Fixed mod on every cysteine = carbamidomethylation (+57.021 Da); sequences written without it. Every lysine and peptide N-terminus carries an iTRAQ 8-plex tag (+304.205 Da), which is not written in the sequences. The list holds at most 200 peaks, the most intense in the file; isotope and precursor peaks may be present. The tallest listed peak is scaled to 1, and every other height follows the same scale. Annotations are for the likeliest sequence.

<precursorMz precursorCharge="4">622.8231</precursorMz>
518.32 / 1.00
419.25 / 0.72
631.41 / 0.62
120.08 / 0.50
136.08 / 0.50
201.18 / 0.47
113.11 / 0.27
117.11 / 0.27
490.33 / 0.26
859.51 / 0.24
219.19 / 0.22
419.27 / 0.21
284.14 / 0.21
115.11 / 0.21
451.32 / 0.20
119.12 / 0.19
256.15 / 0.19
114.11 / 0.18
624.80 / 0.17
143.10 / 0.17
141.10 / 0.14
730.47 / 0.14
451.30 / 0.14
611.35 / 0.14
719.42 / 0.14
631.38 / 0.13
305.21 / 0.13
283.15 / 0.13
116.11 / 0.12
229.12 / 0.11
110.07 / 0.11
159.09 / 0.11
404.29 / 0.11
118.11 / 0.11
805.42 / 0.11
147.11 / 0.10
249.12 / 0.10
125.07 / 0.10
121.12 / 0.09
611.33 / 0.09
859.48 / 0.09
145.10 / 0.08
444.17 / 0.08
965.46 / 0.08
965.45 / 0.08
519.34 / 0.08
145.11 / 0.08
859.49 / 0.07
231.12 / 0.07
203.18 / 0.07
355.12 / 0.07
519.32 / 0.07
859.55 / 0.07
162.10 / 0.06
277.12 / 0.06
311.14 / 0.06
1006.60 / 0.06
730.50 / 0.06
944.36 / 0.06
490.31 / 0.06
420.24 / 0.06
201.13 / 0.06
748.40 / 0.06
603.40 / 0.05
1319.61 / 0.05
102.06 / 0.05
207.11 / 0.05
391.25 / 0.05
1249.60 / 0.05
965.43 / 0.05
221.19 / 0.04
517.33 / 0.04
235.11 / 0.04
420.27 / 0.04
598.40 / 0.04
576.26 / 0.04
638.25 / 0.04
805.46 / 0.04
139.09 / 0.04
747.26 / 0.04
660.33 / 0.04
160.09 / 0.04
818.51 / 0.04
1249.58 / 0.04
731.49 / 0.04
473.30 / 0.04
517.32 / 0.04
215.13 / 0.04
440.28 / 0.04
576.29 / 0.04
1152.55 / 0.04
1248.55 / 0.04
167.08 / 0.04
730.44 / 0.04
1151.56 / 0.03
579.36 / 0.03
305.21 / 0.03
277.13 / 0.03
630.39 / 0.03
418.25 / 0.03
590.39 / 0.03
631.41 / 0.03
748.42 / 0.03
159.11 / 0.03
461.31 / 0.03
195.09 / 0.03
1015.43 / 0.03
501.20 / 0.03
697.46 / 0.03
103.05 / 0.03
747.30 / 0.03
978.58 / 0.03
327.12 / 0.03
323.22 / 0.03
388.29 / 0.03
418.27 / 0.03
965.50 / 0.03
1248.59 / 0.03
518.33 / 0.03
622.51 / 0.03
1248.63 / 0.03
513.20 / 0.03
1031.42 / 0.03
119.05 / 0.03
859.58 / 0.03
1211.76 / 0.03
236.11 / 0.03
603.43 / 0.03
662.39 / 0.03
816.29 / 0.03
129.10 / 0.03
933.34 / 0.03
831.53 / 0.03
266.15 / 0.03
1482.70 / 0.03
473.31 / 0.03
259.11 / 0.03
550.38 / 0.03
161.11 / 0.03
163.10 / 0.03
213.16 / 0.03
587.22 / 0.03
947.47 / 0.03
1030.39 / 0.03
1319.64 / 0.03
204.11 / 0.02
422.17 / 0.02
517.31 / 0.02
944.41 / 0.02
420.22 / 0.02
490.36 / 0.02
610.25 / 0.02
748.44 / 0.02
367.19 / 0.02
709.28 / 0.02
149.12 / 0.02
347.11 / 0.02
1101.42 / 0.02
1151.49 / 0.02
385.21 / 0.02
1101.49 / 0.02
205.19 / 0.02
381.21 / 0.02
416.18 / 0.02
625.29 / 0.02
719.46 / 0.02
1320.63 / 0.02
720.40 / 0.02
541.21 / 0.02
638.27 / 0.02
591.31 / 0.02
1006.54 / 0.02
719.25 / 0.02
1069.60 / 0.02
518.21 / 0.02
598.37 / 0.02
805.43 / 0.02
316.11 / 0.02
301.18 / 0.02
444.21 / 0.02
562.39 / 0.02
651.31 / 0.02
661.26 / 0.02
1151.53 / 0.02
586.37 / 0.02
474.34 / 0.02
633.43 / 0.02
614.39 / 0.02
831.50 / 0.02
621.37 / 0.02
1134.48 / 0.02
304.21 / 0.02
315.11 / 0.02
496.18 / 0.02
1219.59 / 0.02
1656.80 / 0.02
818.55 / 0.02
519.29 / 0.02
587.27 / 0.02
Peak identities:
451.32,y(1) +K
611.35,y(2) +C
748.40,y(3) +H
805.42,y(4) +G
965.46,y(5) +C
1151.56,y(6) +W
576.26,y(6)^2
1248.59,y(7) +P
624.80,y(7)^2
1319.61,y(8) +A
660.33,y(8)^2
1482.70,y(9) +Y
419.25,b(1) +N
518.32,b(2) +V
631.41,b(3) +L
730.47,b(4) +V
859.51,b(5) +E
1006.60,b(6) +F
614.39,b(3)-NH3
490.33,a(2)
603.40,a(3)
831.53,a(5)
355.12,int(CGH)
638.25,int(PWCGH)
102.06,imm E
110.07,imm H
136.08,imm Y
159.09,imm W
305.21,whole tag
113.11,reporter ion
114.11,reporter ion
115.11,reporter ion
116.11,reporter ion
117.11,reporter ion
118.11,reporter ion
119.12,reporter ion
First choice: NVLVEFYAPWCGHCK (0.99)
Molecular formula: C100[13C]14H170N28[15N]2O28S2 | Calculated monoisotopic mass: 2487.2653 Da | Precursor error: -0.8 ppm | Neutral mass: 2487.263 Da | Order not fixed by the main ion series: none

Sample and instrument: The sample was obtained from Oryza sativa. The enzyme used for digestion was trypsin.